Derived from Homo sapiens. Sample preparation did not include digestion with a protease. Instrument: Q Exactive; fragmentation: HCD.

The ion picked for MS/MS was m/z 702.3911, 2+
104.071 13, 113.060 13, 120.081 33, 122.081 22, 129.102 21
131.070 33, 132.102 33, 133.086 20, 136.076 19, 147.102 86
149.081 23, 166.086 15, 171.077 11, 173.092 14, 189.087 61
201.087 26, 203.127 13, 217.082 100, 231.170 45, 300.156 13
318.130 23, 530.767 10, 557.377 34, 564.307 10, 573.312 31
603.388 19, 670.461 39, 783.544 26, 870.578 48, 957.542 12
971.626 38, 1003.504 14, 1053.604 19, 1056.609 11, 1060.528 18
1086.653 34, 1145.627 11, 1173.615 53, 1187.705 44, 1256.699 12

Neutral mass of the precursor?
1402.768 Da [(m/z − 1.00728) × 2].

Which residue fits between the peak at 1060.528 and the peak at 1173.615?
Delta = 113.087; match: leucine or isoleucine (L/I) (residue mass 113.084).

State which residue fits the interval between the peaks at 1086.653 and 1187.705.
The interval measures 101.052 and matches threonine (T), residue mass 101.048.

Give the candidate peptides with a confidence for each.
SETDTSLIRGLVL (confidence 99%)

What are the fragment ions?
132.102 = y1 | 189.087 = a2 | 217.082 = b2 | 231.170 = y2 | 318.130 = b3 | 530.767 = b10 2+ | 557.377 = y5 | 670.461 = y6 | 783.544 = y7 | 870.578 = y8 | 971.626 = y9 | 1003.504 = b9 | 1060.528 = b10 | 1086.653 = y10 | 1173.615 = b11 | 1187.705 = y11